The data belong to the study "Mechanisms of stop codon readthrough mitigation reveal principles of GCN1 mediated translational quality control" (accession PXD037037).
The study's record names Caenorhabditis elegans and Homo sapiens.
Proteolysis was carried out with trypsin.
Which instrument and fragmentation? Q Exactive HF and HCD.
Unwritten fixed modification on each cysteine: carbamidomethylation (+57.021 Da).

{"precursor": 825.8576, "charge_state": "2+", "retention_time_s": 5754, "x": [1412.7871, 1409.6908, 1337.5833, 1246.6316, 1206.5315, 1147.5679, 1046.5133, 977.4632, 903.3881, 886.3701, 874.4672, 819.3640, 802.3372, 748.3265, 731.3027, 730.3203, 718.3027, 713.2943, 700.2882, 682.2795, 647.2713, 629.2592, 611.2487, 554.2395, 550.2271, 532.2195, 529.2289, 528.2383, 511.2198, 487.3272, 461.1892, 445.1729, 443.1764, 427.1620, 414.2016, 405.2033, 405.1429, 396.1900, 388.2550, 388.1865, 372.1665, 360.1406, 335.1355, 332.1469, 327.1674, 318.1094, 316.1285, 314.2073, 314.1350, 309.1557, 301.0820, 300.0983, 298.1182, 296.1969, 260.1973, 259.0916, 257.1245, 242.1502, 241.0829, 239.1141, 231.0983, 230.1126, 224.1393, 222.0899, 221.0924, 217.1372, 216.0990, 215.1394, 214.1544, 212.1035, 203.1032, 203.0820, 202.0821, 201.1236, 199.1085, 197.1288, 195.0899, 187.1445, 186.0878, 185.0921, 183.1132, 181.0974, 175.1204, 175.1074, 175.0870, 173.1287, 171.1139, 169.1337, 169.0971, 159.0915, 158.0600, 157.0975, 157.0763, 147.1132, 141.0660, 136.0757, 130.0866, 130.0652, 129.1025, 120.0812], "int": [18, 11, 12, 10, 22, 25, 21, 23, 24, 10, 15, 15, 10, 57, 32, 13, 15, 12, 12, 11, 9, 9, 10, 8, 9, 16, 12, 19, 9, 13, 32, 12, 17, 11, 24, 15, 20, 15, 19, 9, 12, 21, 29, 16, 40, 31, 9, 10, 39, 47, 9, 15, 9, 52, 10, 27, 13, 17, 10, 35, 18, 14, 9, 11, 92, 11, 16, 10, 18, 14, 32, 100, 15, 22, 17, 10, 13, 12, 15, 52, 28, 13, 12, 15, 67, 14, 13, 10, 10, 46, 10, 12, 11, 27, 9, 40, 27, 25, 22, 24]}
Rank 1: TTEEWANAPTQSNW[+15.9949]
Certainty: 90%
Mass error: +2.9 ppm
Backbone bonds with an ion: 10 of 13
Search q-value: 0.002
Organism: Caenorhabditis elegans
Order not shown by the fragments: P9-T10, Q11-S12
Assignments: 221.0924 [y1]; 335.1355 [y2]; 550.2271 [y4]; 748.3265 [y6]; 819.3640 [y7]; 203.1032 [b2]; 332.1469 [b3]; 461.1892 [b4]; 647.2713 [b5]; 718.3027 [b6]; 903.3881 [b8]; 203.0820 [y1-H2O]; 318.1094 [y2-NH3]; 405.1429 [y3-NH3]; 532.2195 [y4-H2O]; 730.3203 [y6-H2O]; 731.3027 [y6-NH3]; 802.3372 [y7-NH3]; 185.0921 [b2-H2O]; 314.1350 [b3-H2O]; 443.1764 [b4-H2O]; 629.2592 [b5-H2O]; 700.2882 [b6-H2O]; 886.3701 [b8-NH3]; 175.1074 [a2]; 257.1245 [internal ANA]; 309.1557 [internal PTQ-H2O]; 327.1674 [internal PTQ]; 360.1406 [internal TEE]; 372.1665 [internal WAN]; 414.2016 [internal PTQS]; 427.1620 [internal EEW-H2O]; 445.1729 [internal EEW]; 159.0915 [imm(W)]